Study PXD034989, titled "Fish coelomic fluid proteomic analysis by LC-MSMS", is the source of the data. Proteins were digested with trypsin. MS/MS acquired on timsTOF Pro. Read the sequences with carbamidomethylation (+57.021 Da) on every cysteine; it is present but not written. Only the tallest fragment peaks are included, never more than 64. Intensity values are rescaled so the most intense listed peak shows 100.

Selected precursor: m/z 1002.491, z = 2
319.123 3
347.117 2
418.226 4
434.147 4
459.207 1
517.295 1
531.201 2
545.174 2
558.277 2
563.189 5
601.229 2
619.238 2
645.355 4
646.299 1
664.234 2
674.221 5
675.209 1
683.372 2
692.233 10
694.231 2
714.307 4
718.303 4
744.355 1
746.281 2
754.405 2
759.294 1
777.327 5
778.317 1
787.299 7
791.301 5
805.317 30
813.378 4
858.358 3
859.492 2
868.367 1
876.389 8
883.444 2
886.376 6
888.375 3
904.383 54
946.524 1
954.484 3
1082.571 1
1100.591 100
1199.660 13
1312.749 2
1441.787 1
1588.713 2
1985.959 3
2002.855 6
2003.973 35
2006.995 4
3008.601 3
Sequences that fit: {"CWSEELVPGSTIQVAEAK": "almost certain, 99%"}
Formula: C87H138N22O30S | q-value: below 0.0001 | Precursor neutral mass: 2002.967 Da | Order not fixed by the main ion series: C1-W2, P8-G9, T11-I12, A15-K18
Ion assignments:
a2	319.123
b2	347.117
y4	418.226
b3	434.147
int SEEL	459.207
y5	517.295
b4-H2O	545.174
b4	563.189
y6	645.355
a5	664.234
b5-H2O	674.221
b5	692.233
a6	777.327
b6-H2O	787.299
b6	805.317
y8	859.492
a7	876.389
b7-H2O	886.376
b7	904.383
y9	946.524
y11-H2O	1082.571
y11	1100.591
y12	1199.660
y13	1312.749
y14	1441.787
precursor	2003.973